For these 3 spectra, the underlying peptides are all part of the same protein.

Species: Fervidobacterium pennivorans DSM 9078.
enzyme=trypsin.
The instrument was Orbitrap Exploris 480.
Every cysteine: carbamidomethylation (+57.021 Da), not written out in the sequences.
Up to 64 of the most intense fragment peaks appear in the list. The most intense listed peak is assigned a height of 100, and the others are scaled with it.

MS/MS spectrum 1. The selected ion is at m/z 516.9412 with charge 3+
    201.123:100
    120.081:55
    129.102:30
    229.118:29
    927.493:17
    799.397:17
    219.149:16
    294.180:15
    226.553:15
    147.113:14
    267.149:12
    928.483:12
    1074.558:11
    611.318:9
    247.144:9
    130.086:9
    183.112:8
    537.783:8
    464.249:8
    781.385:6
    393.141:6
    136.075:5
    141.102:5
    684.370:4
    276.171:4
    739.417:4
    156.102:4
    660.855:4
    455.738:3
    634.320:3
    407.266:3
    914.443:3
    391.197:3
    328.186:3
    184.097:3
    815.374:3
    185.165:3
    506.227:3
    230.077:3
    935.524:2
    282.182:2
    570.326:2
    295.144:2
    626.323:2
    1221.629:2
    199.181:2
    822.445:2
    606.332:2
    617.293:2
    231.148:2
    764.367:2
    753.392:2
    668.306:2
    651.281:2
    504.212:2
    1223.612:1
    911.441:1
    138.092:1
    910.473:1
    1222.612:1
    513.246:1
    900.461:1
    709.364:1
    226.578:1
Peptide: DLVFFKDNYLFK
P(correct): 99%
Lower-ranked matches: n/a
Fragment ions: a2 (201.123) | immonium F (120.081) | y1-H2O (129.102) | b2 (229.118) | y7 (927.493) | y6 (799.397) | internal VF-CO (219.149) | y2 (294.180) | y1 (147.113) | internal FF-CO (267.149) | y8 (1074.558) | y9^2 (611.318) | internal VF (247.144) | y1-NH3 (130.086) | y8^2 (537.783) | y7^2 (464.249) | y6-H2O (781.385) | internal DNY (393.141) | immonium Y (136.075) | y5 (684.370) | y2-H2O (276.171) | y10^2 (660.855) | y7-NH3^2 (455.738) | y3 (407.266) | y6-H2O^2 (391.197) | b3 (328.186) | internal DNYL (506.227) | internal DN (230.077) | y4 (570.326) | internal FF (295.144) | y9 (1221.629) | y7-NH3 (910.473)

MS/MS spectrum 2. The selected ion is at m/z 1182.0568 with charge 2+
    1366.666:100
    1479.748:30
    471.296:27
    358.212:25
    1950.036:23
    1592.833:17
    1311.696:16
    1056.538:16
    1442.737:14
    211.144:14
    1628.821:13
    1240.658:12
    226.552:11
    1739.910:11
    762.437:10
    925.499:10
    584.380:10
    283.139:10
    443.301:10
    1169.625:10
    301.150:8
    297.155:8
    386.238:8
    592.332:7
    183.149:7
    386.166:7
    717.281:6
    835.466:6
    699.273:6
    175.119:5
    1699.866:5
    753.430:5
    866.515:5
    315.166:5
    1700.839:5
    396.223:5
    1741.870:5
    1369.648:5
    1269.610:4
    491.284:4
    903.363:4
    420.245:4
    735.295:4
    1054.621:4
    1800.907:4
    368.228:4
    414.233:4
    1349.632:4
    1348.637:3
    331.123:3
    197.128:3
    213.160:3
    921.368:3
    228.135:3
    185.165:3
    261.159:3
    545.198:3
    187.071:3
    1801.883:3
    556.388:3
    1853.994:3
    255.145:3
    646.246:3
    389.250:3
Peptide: SGEGMTTAWMAAIMYGLTATATK
P(correct): 99%
Lower-ranked matches: n/a
Fragment ions: y13 (1311.696) | y10 (1056.538) | y14 (1442.737) | y15 (1628.821) | y12 (1240.658) | y8 (762.437) | y9 (925.499) | y11 (1169.625) | y6 (592.332) | b8-H2O (717.281) | y16 (1699.866) | y5 (491.284) | b9-H2O (903.363) | y4 (420.245) | b8 (735.295) | y17 (1800.907) | b4 (331.123) | b9 (921.368) | b6-H2O (545.198) | b7-H2O (646.246)

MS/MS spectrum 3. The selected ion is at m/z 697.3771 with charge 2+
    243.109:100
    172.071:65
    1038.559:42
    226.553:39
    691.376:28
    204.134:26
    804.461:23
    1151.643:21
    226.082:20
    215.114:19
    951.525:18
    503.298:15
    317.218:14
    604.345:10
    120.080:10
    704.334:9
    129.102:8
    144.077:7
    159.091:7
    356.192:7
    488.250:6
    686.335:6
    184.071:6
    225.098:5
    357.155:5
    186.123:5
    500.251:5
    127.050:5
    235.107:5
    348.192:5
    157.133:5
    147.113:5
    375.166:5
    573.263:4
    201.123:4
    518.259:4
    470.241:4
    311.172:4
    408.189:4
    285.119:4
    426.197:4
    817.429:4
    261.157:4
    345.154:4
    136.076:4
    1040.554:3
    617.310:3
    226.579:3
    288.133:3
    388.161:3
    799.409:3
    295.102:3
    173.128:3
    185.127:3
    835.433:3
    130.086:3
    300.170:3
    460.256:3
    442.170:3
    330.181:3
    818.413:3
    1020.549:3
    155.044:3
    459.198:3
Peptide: NGALSFISTWIGK
P(correct): 99%
Lower-ranked matches: n/a
Fragment ions: b3 (243.109) | b2 (172.071) | y9 (1038.559) | y6 (691.376) | y2 (204.134) | y7 (804.461) | y10 (1151.643) | b3-NH3 (226.082) | a3 (215.114) | y8 (951.525) | y4 (503.298) | y3 (317.218) | y5 (604.345) | immonium F (120.080) | y1-H2O (129.102) | a2 (144.077) | immonium W (159.091) | b4 (356.192) | internal ISTW (488.250) | b3-H2O (225.098) | internal STW-H2O (357.155) | y2-H2O (186.123) | internal SF (235.107) | internal LSF (348.192) | internal AL-CO (157.133) | y1 (147.113) | internal STW (375.166) | b6-NH3 (573.263) | internal LS (201.123) | b5-NH3 (426.197) | internal FI (261.157) | internal TW (288.133) | internal LS-CO (173.128) | internal AL (185.127) | y1-NH3 (130.086) | internal WI (300.170) | internal LSF-H2O (330.181) | y9-H2O (1020.549) | b2-NH3 (155.044)

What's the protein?
Transporter component (Ferpe_0830, H9UBQ3).

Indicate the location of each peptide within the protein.
DLVFFKDNYLFK (29-40), SGEGMTTAWMAAIMYGLTATATK (99-121), NGALSFISTWIGK (122-134).

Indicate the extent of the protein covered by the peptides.
48/330 residues (15%).